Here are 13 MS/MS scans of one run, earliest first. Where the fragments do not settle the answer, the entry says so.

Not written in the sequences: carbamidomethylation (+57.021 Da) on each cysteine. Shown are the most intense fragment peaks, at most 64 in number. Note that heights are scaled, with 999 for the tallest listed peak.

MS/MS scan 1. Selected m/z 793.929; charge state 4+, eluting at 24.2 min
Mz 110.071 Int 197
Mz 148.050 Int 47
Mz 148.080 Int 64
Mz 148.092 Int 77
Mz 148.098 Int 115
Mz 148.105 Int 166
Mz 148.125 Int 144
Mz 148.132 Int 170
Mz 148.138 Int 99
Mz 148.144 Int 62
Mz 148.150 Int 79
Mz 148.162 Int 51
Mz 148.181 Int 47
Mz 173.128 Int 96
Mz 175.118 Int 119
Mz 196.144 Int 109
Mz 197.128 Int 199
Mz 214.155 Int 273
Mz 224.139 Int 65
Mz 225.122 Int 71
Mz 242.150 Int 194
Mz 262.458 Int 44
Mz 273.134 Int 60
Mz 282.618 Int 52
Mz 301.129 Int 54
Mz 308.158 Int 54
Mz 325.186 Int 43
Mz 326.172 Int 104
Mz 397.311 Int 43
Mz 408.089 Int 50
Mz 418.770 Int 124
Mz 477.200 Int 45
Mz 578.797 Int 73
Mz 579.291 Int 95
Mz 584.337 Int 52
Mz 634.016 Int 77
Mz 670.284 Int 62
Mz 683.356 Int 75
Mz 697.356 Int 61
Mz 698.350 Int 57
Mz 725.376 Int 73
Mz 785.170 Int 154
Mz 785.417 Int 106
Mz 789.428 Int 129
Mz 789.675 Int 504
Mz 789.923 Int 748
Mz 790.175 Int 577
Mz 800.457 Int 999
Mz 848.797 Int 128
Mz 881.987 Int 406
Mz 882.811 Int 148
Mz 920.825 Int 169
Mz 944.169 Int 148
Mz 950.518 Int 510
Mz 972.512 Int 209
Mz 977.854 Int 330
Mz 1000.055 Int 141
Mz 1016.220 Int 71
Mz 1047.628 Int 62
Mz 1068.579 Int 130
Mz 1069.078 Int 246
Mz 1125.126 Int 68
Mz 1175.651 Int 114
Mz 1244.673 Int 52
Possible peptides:
- QLTANTGHTIHVHYPGNRQPNPPLILQR: high
Monoisotopic mass: 3171.6802 Da; Protein match: E3 ubiquitin-protein ligase HUWE1 (HUWE1, Q7Z6Z7); Precursor neutral mass: 3171.687 Da
Peak identities:
mz,ion
110.071,imm. H
175.118,y1
214.155,a2
224.139,b2-18
225.122,b2-17
242.150,b2
273.134,int. HY-28
301.129,int. HY
325.186,b3-18
326.172,b3-17
418.770,y7^2+
578.797,b11-18^2+
579.291,b11-17^2+
634.016,y16^3+
697.356,b13-17^2+
789.428,precursor-18^4+
789.675,precursor-17^4+
789.923,precursor-17^4+ isotope
790.175,precursor-17^4+ 2nd isotope
800.457,y14^2+
848.797,y22^3+
881.987,y15^2+
944.169,y25^3+
950.518,y16^2+
977.854,y26^3+
1000.055,y17^2+
1047.628,y9
1068.579,y18^2+
1069.078,y18^2+ isotope
1125.126,y19^2+
1175.651,y20^2+

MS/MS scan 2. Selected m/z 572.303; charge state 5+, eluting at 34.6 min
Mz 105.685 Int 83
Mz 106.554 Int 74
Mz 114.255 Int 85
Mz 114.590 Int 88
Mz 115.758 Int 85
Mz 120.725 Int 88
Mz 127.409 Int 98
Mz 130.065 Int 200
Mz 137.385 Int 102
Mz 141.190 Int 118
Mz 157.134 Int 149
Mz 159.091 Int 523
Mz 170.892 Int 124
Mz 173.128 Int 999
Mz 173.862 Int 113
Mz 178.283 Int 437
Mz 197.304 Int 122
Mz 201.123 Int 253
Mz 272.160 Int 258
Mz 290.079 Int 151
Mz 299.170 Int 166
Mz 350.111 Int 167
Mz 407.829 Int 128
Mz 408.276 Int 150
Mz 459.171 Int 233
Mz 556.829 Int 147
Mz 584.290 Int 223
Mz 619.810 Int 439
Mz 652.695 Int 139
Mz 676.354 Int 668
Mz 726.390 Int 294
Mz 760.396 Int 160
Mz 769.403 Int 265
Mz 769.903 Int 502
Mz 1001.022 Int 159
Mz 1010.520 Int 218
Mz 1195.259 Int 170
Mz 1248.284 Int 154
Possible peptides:
- SLAINPKDPPTWSVLAGHSHTVSDSIK: low
Precursor neutral mass: 2856.479 Da
Peak identities:
mz,ion
159.091,imm. W
173.128,a2
201.123,b2
272.160,b3
299.170,int. AIN
584.290,y11^2+
619.810,y12^2+
676.354,y13^2+
760.396,y15-18^2+
769.403,y15^2+
1001.022,y19-18^2+

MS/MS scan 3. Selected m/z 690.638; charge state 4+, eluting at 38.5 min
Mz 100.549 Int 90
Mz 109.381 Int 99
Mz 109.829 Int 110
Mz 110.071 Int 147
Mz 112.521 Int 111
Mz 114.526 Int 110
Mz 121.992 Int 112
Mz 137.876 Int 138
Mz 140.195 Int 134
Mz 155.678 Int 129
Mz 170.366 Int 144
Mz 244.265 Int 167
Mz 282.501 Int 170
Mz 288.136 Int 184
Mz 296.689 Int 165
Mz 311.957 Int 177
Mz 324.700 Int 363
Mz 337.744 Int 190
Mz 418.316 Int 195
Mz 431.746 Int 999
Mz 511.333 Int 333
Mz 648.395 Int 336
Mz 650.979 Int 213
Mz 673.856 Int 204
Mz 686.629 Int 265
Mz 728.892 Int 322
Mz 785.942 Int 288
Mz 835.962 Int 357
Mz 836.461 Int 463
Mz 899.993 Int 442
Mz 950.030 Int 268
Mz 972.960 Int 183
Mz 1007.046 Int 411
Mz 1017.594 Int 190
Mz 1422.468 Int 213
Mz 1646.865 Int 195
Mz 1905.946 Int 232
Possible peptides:
- RAVLAHVDVQTLSSQLAVTVGPGERR: high
Monoisotopic mass: 2758.5202 Da; Protein match: Immunoglobulin superfamily member 8 (IGSF8, Q969P0); Precursor neutral mass: 2758.523 Da
Peak identities:
mz,ion
110.071,imm. H
324.700,b6^2+
431.746,b8^2+
511.333,b5
648.395,b6
728.892,y14^2+
835.962,y16^2+
836.461,y16^2+ isotope
899.993,y17^2+
1007.046,y19^2+

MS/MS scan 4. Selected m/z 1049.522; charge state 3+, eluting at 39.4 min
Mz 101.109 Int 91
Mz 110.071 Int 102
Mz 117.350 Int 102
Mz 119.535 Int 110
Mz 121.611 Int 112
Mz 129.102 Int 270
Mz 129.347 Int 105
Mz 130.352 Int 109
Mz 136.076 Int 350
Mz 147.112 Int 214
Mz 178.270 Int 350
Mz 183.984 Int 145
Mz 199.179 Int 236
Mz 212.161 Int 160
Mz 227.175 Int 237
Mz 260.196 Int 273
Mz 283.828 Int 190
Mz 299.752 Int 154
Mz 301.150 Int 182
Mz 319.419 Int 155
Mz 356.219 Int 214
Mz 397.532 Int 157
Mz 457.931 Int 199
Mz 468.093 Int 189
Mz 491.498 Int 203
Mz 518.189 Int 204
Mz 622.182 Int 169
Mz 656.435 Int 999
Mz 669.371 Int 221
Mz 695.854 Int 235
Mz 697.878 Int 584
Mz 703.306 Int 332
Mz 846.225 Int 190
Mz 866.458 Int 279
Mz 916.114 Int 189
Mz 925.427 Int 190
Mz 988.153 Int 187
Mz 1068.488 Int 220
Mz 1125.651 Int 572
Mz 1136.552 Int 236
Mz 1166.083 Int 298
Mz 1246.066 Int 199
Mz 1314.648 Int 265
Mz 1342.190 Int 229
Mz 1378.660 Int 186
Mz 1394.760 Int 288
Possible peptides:
- GKDEAMAIGGHWSPSLDGPDPEKDPSVLIK: high
Monoisotopic mass: 3145.5390 Da; Protein match: Cell division cycle and apoptosis regulator protein 1 (CCAR1, Q8IX12); Precursor neutral mass: 3145.544 Da
Peak identities:
mz,ion
110.071,imm. H
129.102,y1-18
147.112,y1
199.179,int. LI-28
227.175,int. LI
260.196,y2
301.150,b3
656.435,y6
669.371,y12^2+
697.878,y13^2+
703.306,b7
1125.651,y10
1166.083,y22^2+
1246.066,b24^2+
1314.648,y25-18^2+
1394.760,y13

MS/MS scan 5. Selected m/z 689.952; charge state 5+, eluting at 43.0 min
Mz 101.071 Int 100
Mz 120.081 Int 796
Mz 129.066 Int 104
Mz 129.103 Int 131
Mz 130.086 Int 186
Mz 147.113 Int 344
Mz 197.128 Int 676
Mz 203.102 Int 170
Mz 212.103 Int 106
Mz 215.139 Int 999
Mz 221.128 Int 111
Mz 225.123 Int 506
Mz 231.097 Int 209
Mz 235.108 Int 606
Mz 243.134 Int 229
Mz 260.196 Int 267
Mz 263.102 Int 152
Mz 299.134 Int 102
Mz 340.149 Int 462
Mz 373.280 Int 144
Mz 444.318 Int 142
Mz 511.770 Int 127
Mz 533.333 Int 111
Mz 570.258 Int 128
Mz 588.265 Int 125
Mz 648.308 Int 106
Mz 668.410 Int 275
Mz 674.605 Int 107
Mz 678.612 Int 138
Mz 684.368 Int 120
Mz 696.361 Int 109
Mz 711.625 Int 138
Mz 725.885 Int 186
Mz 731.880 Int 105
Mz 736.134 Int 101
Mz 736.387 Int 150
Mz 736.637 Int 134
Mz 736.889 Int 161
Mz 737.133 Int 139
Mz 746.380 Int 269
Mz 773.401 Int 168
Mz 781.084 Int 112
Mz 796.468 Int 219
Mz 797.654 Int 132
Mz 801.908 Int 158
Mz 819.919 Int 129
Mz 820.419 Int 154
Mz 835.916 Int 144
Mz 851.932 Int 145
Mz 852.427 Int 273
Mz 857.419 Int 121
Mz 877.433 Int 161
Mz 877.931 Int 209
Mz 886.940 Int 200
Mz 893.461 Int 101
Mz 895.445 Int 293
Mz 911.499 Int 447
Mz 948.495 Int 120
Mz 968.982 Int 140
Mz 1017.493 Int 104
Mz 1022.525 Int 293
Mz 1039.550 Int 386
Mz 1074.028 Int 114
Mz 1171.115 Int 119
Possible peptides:
- ELDFTEEQIHQIRIENPNSLQDQSHALLK: high
Monoisotopic mass: 3444.7274 Da; Protein match: Ankyrin-2 (ANK2, Q01484); Precursor neutral mass: 3444.724 Da
Peak identities:
mz,ion
101.071,imm. Q
120.081,imm. F
129.103,y1-18
130.086,y1-17
147.113,y1
203.102,int. TE-28
212.103,int. NP
215.139,a2
225.123,b2-18
231.097,int. TE
235.108,int. DF-28
243.134,b2
260.196,y2
263.102,int. DF
299.134,int. PNS
340.149,b3-18
373.280,y3
444.318,y4
511.770,y9-17^2+
588.265,b5-18
668.410,y6
725.885,y13^2+
781.084,y20^3+
796.468,y7
911.499,y8
1022.525,y9-17
1039.550,y9
1171.115,y20^2+

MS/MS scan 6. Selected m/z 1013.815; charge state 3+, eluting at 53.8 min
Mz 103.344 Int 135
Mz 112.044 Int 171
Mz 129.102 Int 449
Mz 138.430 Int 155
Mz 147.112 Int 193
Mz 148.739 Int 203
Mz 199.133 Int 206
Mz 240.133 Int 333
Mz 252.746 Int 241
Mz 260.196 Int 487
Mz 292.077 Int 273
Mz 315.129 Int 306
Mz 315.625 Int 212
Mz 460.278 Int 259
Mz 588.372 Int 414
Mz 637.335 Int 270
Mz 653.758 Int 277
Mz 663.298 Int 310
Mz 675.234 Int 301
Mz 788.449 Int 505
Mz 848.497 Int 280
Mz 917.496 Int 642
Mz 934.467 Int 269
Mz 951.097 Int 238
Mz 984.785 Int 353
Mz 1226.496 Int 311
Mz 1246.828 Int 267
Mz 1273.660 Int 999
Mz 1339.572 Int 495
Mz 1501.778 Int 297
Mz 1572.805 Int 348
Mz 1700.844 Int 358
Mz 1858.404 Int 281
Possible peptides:
- EKEFEETM[Oxidation]DALQADIDQLEAEKAELK: high
Monoisotopic mass: 3038.4278 Da; Protein match: Dynactin subunit 1 (DCTN1, Q14203); Precursor neutral mass: 3038.423 Da
Peak identities:
mz,ion
129.102,y1-18
147.112,y1
240.133,b2-18
260.196,y2
315.129,int. QAD
460.278,y4
588.372,y5
637.335,y11^2+
663.298,b5
788.449,y7
917.496,y8
1226.496,b10
1273.660,y11
1339.572,b11
1501.778,y13
1572.805,y14
1700.844,y15

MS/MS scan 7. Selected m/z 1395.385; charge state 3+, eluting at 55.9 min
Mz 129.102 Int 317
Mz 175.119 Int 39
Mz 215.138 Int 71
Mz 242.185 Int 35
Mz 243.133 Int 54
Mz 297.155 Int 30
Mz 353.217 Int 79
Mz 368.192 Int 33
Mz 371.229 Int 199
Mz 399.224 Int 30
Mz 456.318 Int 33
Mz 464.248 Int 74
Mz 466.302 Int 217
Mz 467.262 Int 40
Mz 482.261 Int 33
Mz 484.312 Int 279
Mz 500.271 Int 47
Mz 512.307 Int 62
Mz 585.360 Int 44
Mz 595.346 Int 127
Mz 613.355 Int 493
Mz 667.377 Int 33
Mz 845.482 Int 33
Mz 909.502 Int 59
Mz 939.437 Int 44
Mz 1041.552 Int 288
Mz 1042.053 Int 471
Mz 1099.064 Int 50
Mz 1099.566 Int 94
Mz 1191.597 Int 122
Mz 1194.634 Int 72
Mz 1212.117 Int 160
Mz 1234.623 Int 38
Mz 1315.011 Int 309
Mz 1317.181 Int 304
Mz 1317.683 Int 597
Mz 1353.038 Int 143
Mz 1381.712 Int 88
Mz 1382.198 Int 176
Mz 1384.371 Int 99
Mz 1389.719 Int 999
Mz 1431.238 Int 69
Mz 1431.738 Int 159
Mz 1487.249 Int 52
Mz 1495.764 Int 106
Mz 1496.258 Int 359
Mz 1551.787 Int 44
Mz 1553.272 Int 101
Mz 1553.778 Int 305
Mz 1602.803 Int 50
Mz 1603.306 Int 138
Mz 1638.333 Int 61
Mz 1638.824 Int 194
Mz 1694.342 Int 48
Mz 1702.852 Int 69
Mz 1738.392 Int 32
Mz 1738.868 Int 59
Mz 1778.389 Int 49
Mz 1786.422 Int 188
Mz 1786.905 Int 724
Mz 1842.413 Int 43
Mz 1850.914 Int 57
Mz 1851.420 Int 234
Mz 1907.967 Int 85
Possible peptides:
- EIKIEPAQAVDEVEPLPEDYYTRPVNLTEVTTLQQR: high
Monoisotopic mass: 4183.1325 Da; Protein match: Dynactin subunit 4 (DCTN4, Q9UJW0); Precursor neutral mass: 4183.133 Da
Peak identities:
mz,ion
175.119,y1
215.138,a2
242.185,int. IK
243.133,b2
297.155,int. PAQ
353.217,b3-18
368.192,int. PAQA
371.229,b3
456.318,a4
466.302,b4-18
467.262,int. PAQAV
482.261,b9-17^2+
484.312,b4
585.360,a5
595.346,b5-18
613.355,b5
845.482,y7
909.502,b8
1041.552,y17^2+
1042.053,y17^2+ isotope
1099.064,y18^2+
1099.566,y18^2+ isotope
1194.634,b11
1212.117,y20^2+
1317.181,y22^2+
1317.683,y22^2+ isotope
1381.712,y23^2+
1389.719,precursor-17^3+
1431.238,y24^2+
1431.738,y24^2+ isotope
1487.249,y25-17^2+
1495.764,y25^2+
1496.258,y25^2+ isotope
1551.787,b14
1553.272,y26^2+
1553.778,y26^2+ isotope
1602.803,y27^2+
1603.306,y27^2+ isotope
1638.333,y28^2+
1638.824,y28^2+ isotope
1842.413,y32-17^2+
1850.914,y32^2+
1851.420,y32^2+ isotope

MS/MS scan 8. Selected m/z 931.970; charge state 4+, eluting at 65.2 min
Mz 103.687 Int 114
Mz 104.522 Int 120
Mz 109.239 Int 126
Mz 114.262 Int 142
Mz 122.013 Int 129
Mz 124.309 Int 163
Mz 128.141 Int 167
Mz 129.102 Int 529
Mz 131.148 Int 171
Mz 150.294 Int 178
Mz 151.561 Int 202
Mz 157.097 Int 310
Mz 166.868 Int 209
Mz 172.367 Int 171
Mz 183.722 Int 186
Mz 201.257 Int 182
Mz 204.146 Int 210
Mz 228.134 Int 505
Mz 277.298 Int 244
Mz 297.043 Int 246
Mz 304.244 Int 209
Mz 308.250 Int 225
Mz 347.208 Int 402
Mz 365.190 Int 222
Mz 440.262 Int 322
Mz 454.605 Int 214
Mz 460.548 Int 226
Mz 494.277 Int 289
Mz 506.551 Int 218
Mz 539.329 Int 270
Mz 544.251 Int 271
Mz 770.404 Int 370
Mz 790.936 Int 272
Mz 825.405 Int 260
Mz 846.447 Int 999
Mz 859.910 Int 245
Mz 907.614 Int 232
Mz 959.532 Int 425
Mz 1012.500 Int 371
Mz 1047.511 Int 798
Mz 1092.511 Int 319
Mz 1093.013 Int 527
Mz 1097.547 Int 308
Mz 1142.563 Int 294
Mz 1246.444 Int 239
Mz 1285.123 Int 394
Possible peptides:
- GVAFFPLHIGDHVFIEEDCVVNAAQIGSYVHVGK: low
Precursor neutral mass: 3723.851 Da
Peak identities:
mz,ion
129.102,a2
157.097,b2
228.134,b3
440.262,y4
539.329,y5
846.447,y8
959.532,y9
1012.500,b18^2+
1092.511,b19^2+
1093.013,b19^2+ isotope

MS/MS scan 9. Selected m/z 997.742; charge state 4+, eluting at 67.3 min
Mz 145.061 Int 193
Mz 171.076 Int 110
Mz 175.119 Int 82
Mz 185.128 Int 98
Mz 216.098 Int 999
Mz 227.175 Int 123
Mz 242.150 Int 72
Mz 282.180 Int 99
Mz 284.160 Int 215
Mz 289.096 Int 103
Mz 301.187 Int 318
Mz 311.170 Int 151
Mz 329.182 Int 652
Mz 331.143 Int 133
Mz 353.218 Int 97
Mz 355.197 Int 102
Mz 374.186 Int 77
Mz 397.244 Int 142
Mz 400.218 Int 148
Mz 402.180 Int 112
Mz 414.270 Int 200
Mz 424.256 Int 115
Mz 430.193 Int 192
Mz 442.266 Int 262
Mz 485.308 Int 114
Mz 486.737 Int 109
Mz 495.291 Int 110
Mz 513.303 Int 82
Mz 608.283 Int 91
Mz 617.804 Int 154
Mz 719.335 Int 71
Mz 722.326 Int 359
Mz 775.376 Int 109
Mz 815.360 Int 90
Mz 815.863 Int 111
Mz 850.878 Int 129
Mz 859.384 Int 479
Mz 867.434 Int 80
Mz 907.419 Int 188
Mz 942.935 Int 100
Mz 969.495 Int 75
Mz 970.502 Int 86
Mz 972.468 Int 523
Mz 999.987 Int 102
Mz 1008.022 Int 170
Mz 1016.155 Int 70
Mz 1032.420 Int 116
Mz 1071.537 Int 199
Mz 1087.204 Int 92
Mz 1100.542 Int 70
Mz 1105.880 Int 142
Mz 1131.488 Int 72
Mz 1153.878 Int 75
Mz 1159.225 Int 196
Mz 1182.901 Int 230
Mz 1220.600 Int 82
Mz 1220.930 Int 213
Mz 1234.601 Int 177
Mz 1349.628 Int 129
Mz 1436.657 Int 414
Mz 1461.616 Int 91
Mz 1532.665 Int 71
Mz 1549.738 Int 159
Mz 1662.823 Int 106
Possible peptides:
- SGALLACGIVNSGVRNECDPALALLSDYVLHNSNTMR: very high
Monoisotopic mass: 3986.9401 Da; Protein match: 26S proteasome non-ATPase regulatory subunit 2 (PSMD2, Q13200); Precursor neutral mass: 3986.939 Da
Peak identities:
mz,ion
145.061,b2
175.119,y1
185.128,int. AL
216.098,b3
227.175,int. LL
242.150,int. GAL
282.180,int. PAL
289.096,int. ACG
301.187,a4
311.170,b4-18
329.182,b4
331.143,int. CGI
353.218,int. PALA
402.180,int. LACG
414.270,a5
424.256,b5-18
430.193,y7^2+
442.266,b5
485.308,a6
486.737,y8^2+
495.291,b6-18
513.303,b6
608.283,y5
617.804,y10^2+
722.326,y6
775.376,y13^2+
859.384,y7
867.434,y15^2+
972.468,y8
1008.022,y18^2+
1016.155,y27^3+
1071.537,y9
1105.880,y30^3+
1159.225,y31^3+
1182.901,y32^3+
1220.600,y33^3+
1220.930,y33^3+ isotope
1234.601,y10
1349.628,y11
1436.657,y12
1549.738,y13
1662.823,y14

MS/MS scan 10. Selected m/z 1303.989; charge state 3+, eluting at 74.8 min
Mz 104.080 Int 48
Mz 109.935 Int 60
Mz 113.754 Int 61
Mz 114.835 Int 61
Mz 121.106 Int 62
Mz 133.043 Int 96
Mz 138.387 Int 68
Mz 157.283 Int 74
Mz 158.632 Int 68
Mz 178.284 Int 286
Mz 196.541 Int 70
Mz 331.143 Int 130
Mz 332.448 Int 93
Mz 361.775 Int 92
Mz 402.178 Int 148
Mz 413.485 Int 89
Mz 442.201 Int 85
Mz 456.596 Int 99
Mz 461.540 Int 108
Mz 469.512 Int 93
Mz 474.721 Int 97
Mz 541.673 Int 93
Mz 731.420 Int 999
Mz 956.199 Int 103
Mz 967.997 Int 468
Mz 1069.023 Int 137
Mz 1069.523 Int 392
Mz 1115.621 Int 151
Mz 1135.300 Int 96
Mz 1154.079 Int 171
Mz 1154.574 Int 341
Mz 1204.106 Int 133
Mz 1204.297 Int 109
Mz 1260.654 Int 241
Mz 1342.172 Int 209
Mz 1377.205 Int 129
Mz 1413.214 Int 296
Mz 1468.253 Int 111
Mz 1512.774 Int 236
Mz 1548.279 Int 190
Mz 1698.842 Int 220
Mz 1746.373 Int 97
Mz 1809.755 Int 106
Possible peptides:
- ALCGLTEAAAQAAYLVGISDPNSQAGHQGLVDPIQFAR: low
Precursor neutral mass: 3908.945 Da
Peak identities:
mz,ion
133.043,imm. C(cam)
331.143,int. LCG
402.178,b4
731.420,y6
967.997,y18^2+
1069.023,y20^2+
1115.621,y10
1154.079,y22^2+
1154.574,y22^2+ isotope
1377.205,y26^2+
1746.373,y34-17^2+

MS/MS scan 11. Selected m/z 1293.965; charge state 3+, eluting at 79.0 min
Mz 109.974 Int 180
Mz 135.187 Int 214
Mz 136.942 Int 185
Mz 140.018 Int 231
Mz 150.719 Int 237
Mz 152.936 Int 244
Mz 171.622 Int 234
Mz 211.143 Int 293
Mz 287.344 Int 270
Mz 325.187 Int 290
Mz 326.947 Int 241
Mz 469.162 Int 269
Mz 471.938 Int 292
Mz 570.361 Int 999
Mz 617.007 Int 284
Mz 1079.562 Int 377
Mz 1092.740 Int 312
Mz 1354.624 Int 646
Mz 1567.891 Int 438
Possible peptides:
- [Gln->pyro-Glu]-QTRPVQSWLCDPDAMEQGETPLTMLQSQVPNIVK: low
Precursor neutral mass: 3878.873 Da
Peak identities:
mz,ion
171.622,y3-17^2+
211.143,int. PL
325.187,int. PVQ
570.361,y5
1079.562,b9
1354.624,b11
1567.891,y14

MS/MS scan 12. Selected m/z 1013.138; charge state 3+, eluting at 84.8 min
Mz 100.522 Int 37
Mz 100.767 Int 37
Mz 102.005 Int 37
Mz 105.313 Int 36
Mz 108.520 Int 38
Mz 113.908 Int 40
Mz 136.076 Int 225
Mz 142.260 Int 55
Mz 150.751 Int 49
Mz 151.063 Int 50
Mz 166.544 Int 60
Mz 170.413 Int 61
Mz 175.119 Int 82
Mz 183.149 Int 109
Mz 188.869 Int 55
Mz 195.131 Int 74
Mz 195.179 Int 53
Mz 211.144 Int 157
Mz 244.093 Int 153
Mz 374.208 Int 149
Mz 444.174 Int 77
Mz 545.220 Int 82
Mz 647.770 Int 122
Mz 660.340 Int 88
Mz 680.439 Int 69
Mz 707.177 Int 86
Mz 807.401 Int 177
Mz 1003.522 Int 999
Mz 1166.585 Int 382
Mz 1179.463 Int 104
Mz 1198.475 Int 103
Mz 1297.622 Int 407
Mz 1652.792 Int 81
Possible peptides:
- NEAETTSM[Oxidation]VSMPLYAVMYPVFNELER: low
- NEAETTSMVSM[Oxidation]PLYAVMYPVFNELER: low
These differ only in where the modification sits.
Protein match: Programmed cell death protein 10 (PDCD10, Q9BUL8); Precursor neutral mass: 3036.392 Da
Peak identities for the leading candidate:
mz,ion
136.076,imm. Y
175.119,y1
183.149,int. PL-28
211.144,int. PL
244.093,b2
374.208,int. PLY
444.174,b4
545.220,b5
807.401,y6
1003.522,y8
1166.585,y9
1179.463,b11-18
1297.622,y10

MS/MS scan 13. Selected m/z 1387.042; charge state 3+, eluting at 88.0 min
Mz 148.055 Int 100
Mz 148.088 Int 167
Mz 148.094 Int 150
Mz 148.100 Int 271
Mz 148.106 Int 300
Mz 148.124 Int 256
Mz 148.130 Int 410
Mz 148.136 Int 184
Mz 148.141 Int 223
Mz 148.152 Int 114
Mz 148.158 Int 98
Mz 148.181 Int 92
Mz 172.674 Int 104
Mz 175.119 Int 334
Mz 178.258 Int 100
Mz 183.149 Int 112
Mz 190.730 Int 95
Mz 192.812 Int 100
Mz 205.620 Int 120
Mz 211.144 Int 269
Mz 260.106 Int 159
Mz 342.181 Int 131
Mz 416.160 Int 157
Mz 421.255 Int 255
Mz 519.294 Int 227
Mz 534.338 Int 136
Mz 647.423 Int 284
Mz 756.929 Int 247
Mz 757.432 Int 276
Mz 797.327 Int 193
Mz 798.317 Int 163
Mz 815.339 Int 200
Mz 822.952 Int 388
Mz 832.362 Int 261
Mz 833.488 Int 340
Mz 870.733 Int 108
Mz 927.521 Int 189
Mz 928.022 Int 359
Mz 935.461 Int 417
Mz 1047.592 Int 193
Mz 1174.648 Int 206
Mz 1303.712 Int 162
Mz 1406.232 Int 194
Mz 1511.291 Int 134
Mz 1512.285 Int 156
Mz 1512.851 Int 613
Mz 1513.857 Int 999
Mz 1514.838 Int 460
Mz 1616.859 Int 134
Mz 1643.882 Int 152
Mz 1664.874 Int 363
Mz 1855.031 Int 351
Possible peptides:
- MQSSINGNPPLPNPFGDPNLSQPIMPIQQNVADILFVR: high
Monoisotopic mass: 4158.1031 Da; Protein match: Ubiquitin carboxyl-terminal hydrolase 9X (USP9X, Q93008); Precursor neutral mass: 4158.104 Da
Peak identities:
mz,ion
175.119,y1
260.106,b2
342.181,int. PIM
416.160,b4-18
421.255,y3
519.294,int. PPLPN
534.338,y4
647.423,y5
756.929,y13^2+
757.432,y13^2+ isotope
815.339,b8-17
832.362,b8
833.488,y7
927.521,y16^2+
928.022,y16^2+ isotope
1174.648,y10
1512.851,y13
1513.857,y13 isotope
1643.882,y14

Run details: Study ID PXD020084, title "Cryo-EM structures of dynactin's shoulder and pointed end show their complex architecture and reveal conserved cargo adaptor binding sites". Biological source: Homo sapiens. Sample conditions: run type: fraction series; material: purified dynactin complex from brain; treatment: BS3 crosslinking; dose: 1.5 mM BS3; time: 2 hours crosslinking at 4 °C; extract: peptide size exclusion crosslink enrichment; fraction: SEC fraction 9. For digestion, trypsin was used. The peptides were measured on Orbitrap Fusion Lumos.